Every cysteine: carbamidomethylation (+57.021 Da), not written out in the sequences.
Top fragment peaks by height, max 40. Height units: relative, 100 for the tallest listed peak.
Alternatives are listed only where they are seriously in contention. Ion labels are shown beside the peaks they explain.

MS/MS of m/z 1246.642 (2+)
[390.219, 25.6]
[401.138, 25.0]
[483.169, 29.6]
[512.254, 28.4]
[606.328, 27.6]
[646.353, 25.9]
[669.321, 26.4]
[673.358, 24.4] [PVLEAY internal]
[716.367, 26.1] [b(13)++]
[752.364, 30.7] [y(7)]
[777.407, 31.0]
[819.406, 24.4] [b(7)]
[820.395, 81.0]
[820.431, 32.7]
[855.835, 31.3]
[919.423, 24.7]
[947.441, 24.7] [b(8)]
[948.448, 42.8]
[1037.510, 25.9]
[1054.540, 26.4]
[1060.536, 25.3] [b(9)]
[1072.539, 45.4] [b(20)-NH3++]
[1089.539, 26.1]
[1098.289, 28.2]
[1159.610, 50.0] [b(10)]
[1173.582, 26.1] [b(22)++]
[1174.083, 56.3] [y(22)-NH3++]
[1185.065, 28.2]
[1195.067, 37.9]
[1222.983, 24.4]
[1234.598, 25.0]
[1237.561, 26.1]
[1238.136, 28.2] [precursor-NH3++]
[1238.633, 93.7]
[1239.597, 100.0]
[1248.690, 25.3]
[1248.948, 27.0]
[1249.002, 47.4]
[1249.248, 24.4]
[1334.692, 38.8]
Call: KTMTLEDQIVSANPVLEAYGNAK (strong)
Calculated mass: 2491.2628 Da | Intensity explained: 26% | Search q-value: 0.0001 | Order not fixed by the main ion series: K1-D7, S11-N13, P14-L16, E17-A22

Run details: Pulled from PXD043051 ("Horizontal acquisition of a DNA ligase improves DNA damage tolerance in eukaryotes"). Species sampled: Adineta vaga. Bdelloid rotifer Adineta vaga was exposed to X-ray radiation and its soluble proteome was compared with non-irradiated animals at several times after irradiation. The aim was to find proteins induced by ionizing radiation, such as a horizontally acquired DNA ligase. The sample: material: whole animal soluble protein extract. Cleaved with trypsin. Instrument of acquisition: timsTOF Pro.